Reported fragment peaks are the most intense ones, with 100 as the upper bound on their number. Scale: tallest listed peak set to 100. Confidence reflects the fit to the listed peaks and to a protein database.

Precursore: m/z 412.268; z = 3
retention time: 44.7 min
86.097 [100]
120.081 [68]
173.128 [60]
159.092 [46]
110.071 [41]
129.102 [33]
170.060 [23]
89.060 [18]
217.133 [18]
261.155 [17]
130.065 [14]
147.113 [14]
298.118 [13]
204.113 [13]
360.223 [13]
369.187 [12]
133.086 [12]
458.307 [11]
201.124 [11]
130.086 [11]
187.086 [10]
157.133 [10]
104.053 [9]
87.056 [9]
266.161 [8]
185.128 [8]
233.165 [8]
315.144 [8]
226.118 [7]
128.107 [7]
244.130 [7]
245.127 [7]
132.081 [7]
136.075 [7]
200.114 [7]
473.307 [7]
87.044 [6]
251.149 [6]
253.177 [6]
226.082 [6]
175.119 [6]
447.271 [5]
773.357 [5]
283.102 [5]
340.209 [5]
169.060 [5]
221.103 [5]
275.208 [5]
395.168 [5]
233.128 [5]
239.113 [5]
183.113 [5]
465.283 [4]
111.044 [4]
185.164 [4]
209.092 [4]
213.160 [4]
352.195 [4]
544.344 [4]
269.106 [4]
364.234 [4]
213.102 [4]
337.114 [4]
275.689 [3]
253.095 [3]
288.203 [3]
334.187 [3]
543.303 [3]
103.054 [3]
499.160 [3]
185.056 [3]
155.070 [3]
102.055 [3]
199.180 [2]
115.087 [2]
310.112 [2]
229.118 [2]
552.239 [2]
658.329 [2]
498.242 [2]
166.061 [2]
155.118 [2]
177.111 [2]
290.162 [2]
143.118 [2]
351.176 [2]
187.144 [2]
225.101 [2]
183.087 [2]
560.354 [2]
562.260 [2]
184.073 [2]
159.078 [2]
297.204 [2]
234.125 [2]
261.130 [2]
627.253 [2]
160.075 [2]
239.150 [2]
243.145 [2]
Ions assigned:
86.097  immonium L/I
110.071  immonium H
129.102  y1-18
261.155  y2
147.113  y1
360.223  y3
130.086  y1-17
87.056  immonium N
244.130  y2-17
473.307  y4
447.271  b4-18
465.283  b4
352.195  internal LHT
544.344  y5
364.234  b3
334.187  internal LHT-18
199.180  a2
560.354  b5-18
243.145  y2-18
Call: ILHTLLALVNK (very strong)
Formula: C58H103N15O14 | Calculated monoisotopic mass: 1233.7809 Da | Intensity explained: 32% | Bonds covered: 7 of 10 | Observed mass: 1233.782 Da | Stretches of unproven order: I1-H3

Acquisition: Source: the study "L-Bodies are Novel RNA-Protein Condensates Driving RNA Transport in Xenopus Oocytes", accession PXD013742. Sample organism: Xenopus laevis. The study isolates L-bodies, RNA-protein condensates involved in RNA localization in Xenopus oocytes, and characterizes their proteome. Cross-linked stage II oocyte lysate was separated by size-exclusion chromatography, and void-volume fraction pools were immunoprecipitated with antibodies against an hnRNP protein or Staufen, or with control IgG, for LC-MS/MS. The sample: material: oocyte lysate, cross-linked, size-exclusion void-volume fractions; time: stage II oocyte. Cleavage enzyme: trypsin. MS instrument: Q Exactive.